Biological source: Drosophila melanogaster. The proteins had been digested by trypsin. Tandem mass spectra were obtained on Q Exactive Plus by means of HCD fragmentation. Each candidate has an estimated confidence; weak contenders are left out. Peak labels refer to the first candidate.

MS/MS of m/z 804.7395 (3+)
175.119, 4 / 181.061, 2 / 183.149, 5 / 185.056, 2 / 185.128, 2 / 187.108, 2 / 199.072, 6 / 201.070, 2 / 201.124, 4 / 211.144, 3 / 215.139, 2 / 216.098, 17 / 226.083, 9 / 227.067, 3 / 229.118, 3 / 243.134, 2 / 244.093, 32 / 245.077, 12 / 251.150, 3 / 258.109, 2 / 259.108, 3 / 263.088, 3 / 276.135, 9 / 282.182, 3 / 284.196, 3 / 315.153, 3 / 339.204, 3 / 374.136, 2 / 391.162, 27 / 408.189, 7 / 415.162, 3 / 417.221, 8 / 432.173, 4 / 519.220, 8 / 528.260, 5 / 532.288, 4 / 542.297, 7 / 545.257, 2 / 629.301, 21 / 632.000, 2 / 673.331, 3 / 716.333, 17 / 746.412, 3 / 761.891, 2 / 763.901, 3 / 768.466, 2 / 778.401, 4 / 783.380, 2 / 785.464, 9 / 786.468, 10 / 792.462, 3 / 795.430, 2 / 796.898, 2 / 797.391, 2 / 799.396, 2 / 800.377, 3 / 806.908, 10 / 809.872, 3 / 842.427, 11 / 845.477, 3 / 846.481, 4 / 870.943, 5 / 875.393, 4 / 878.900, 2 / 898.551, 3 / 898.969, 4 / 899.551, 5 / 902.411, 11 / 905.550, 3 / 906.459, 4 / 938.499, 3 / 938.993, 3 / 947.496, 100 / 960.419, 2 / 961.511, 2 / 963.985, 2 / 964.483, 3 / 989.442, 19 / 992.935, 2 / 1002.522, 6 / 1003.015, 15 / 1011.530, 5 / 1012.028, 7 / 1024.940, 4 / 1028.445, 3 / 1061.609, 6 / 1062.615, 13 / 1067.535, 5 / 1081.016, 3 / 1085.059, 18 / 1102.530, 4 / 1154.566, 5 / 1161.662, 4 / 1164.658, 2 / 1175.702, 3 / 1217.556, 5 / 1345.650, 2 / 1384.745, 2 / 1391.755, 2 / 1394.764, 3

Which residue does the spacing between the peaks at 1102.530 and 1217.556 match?
Between the peaks lies a gap of 115.026, matching aspartate (D), for which the residue mass is 115.027.

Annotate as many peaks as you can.
175.119 is y_1 +R, 417.221 is y_3 +NQ, 629.301 is y_5 +PD, 315.153 is y_5++, 716.333 is y_6 +S, 902.411 is y_7 +W, 989.442 is y_8 +S, 1102.530 is y_9 +I, 1217.556 is y_10 +D, 1345.650 is y_11 +K, 673.331 is y_11++, 778.401 is y_13++ +PI, 806.908 is y_14++ +G, 842.427 is y_15++ +A, 898.969 is y_16++ +I, 947.496 is y_17++ +P, 1011.530 is y_18++ +Q, 1085.059 is y_19++ +F, 244.093 is b_2 +NE, 391.162 is b_3 +F, 519.220 is b_4 +Q, 938.499 is y_17-H2O++, 1002.522 is y_18-H2O++, 1003.015 is y_18-NH3++, 226.083 is b_2-H2O, 227.067 is b_2-NH3, 374.136 is b_3-NH3, 216.098 is a_2, 183.149 is int PI-CO, 185.128 is int IA, 201.124 is int IS, 211.144 is int PI, 229.118 is int DI, 276.135 is int FQ, 282.182 is int PIA, 339.204 is int QPI, 938.993 is y_17-H2O++ iso1, 1012.028 is y_18++ iso1

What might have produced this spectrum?
- NEFQPIAGPIKDISWSPDNQR | confident
Probable second peptide in the scan: SSEQIYLGALAAQVR/2 at m/z 803.43, with 432.173 is b_4, 545.257 is b_5, 785.464 is y_8, 898.551 is y_9, 1061.609 is y_10